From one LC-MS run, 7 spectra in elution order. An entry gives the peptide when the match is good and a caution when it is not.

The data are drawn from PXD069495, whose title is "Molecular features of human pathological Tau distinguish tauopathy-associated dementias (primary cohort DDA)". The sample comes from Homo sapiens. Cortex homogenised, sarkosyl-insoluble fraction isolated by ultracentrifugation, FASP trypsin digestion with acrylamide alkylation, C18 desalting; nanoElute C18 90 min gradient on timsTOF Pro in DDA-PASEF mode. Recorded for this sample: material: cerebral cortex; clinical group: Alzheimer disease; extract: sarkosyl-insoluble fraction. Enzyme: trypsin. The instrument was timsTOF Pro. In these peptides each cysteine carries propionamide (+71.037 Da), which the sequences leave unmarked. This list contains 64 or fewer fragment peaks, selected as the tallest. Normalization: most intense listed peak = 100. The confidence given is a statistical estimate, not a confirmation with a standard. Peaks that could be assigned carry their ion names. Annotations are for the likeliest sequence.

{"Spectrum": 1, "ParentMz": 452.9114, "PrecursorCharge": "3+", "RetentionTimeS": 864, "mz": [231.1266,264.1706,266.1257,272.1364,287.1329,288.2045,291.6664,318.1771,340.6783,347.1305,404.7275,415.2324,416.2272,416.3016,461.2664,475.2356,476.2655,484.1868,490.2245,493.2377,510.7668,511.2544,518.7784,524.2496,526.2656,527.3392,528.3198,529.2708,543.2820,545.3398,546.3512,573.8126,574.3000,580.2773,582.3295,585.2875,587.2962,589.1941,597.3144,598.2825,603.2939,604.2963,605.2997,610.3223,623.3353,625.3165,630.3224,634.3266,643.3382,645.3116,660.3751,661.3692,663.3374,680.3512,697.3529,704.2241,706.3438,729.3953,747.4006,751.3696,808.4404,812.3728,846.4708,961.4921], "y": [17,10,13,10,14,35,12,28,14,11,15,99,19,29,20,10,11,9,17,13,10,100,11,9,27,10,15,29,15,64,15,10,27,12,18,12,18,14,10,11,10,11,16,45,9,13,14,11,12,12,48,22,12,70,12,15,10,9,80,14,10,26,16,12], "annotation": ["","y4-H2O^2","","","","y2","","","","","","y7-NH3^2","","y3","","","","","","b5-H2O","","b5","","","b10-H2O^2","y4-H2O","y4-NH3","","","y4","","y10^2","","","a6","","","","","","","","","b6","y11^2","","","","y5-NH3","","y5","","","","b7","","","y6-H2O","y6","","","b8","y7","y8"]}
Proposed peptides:
1) [Glu->pyro-Glu]-EVGKDVSDEKLR [90%]
Mass error: +5.8 ppm
Share of listed intensity explained: 52%
Source protein: Citrate synthase, mitochondrial (CS, O75390)
Residues whose order the peaks leave open: G3-K4, L11-R12

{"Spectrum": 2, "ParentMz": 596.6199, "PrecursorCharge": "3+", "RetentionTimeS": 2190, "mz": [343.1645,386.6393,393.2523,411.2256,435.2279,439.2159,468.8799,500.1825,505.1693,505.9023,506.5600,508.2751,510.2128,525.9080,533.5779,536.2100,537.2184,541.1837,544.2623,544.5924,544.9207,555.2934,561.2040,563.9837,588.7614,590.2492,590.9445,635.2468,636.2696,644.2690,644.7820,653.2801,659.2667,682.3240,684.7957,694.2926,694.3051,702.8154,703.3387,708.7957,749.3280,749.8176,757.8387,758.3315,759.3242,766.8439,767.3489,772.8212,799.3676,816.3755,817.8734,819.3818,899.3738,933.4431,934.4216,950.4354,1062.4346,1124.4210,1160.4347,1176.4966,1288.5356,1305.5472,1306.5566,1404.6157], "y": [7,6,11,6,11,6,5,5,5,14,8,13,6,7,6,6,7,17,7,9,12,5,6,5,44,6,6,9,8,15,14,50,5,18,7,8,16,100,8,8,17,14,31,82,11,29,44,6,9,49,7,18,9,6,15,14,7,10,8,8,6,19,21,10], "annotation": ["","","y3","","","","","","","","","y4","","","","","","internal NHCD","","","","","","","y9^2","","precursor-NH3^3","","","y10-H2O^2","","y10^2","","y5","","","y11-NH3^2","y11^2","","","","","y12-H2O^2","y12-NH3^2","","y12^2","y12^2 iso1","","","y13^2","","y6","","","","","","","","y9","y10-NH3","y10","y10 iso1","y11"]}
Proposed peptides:
1) GVVQVENENHCDFVK [99%]
Mass error: +3.9 ppm
Share of listed intensity explained: 63%
Residues whose order the peaks leave open: G1-V2, N7-N9, F13-K15

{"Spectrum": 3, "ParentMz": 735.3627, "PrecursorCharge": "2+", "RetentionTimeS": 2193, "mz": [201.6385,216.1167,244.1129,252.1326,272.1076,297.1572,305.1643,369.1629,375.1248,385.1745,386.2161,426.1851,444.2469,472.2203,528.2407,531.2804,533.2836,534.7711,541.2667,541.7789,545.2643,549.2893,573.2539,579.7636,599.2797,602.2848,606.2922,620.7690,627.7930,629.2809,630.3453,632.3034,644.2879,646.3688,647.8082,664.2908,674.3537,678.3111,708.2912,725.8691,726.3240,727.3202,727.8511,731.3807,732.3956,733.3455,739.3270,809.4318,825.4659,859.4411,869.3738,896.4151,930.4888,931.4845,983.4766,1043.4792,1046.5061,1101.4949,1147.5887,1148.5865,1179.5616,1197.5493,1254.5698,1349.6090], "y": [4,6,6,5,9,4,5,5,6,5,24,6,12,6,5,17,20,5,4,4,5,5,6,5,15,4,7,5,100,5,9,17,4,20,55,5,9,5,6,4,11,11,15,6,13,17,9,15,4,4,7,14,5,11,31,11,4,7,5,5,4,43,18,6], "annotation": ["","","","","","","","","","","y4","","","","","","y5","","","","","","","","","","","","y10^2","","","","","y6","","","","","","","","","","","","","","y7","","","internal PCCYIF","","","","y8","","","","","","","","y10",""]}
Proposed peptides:
1) SKPCCYIFPGGR [99%]
Mass error: +10.4 ppm
Share of listed intensity explained: 32%
Residues whose order the peaks leave open: S1-K2, P3-C4, P9-R12

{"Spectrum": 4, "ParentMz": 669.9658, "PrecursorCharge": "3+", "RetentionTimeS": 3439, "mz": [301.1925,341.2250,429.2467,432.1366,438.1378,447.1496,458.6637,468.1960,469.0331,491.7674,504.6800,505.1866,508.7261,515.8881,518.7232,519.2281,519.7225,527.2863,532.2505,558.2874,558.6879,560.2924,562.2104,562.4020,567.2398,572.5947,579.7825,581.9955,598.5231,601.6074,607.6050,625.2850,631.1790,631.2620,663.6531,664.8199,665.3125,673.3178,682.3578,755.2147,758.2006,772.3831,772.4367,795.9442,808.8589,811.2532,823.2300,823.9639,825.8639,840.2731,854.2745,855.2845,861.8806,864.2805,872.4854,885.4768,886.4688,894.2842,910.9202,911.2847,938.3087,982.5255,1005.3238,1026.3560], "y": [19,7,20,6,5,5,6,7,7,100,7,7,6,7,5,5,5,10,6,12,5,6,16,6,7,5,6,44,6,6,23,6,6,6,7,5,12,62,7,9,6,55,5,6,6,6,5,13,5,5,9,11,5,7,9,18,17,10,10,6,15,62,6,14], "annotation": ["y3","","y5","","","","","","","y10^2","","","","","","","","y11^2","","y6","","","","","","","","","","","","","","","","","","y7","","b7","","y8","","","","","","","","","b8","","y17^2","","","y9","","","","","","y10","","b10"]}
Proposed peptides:
1) STPTAEDVTAPLVDEGAPGK, carrying an iron(III) ion in place of three protons (+52.911 Da) at an undetermined site [90%]
Source protein: Microtubule-associated protein tau (MAPT, P10636)

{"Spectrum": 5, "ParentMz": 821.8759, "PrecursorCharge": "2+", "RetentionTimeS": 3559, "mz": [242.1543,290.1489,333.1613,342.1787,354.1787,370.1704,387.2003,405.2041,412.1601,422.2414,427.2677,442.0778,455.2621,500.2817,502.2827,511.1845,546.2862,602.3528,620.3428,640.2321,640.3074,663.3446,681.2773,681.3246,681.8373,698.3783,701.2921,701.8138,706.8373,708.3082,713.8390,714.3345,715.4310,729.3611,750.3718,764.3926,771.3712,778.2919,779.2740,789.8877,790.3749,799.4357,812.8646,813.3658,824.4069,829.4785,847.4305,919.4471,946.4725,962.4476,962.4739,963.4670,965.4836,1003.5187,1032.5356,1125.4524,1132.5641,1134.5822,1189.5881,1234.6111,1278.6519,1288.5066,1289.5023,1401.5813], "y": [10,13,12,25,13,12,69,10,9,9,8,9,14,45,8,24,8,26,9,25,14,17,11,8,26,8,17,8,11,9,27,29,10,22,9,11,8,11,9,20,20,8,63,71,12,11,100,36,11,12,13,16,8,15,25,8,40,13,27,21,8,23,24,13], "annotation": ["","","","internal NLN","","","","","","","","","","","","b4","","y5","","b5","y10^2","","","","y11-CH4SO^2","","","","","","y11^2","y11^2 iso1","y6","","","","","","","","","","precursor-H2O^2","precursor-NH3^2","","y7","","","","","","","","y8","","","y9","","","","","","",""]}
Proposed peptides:
1) SEFM[Oxidation]ECNLNELVK [99%]
Mass error: -0.4 ppm
Share of listed intensity explained: 33%
Source protein: Proteasome subunit alpha type-1 (PSMA1, P25786)
Residues whose order the peaks leave open: S1-E2, N9-K13

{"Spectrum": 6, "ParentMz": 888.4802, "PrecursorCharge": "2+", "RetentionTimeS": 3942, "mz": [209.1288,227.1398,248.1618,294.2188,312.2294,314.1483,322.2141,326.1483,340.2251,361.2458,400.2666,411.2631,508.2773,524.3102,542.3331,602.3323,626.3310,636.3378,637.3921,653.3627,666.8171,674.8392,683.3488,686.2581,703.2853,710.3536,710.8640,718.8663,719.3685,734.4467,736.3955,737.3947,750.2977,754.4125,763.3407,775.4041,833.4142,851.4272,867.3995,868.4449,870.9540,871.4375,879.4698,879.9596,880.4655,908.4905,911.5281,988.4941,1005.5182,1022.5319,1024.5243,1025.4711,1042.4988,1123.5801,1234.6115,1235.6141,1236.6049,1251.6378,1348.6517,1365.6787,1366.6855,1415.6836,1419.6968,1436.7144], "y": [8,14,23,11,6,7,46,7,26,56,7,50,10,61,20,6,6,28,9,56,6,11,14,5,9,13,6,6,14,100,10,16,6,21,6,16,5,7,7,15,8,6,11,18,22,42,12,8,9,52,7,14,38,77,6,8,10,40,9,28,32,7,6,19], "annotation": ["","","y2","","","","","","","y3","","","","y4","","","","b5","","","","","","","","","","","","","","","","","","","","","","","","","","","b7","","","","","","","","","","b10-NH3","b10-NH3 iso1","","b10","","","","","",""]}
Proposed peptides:
1) TDKKYLMIEEYLTK selected as M+1 [55%]
2) none of these [45%]

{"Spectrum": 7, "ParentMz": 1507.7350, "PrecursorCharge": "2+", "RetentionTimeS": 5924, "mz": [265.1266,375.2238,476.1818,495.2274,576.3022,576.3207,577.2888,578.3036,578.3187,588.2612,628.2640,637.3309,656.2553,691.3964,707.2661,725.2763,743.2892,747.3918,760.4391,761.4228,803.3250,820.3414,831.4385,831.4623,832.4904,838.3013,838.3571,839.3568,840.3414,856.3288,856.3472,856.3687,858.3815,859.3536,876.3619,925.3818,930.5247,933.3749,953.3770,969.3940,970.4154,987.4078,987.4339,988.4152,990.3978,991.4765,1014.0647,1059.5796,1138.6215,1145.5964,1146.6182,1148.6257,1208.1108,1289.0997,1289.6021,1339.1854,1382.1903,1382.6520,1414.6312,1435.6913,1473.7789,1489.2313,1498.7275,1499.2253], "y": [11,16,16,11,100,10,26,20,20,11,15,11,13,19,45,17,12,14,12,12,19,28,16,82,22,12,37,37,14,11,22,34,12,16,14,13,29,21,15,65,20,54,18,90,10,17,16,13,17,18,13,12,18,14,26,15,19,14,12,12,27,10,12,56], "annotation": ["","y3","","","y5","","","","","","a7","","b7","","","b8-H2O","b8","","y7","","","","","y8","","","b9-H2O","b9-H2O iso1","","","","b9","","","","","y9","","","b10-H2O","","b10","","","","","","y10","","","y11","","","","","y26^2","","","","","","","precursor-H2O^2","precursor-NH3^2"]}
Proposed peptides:
1) SYSSSSGSLMPSLENLDLSQ[Deamidated]VAAISNDLK [85%]
2) none of these [15%]
Mass error: +3.9 ppm
Share of listed intensity explained: 43%
Source protein: Neurofilament light polypeptide (NEFL, P07196)
Residues whose order the peaks leave open: S1-S3, S4-G7, P11-L18, A23-I24, S25-N26, D27-K29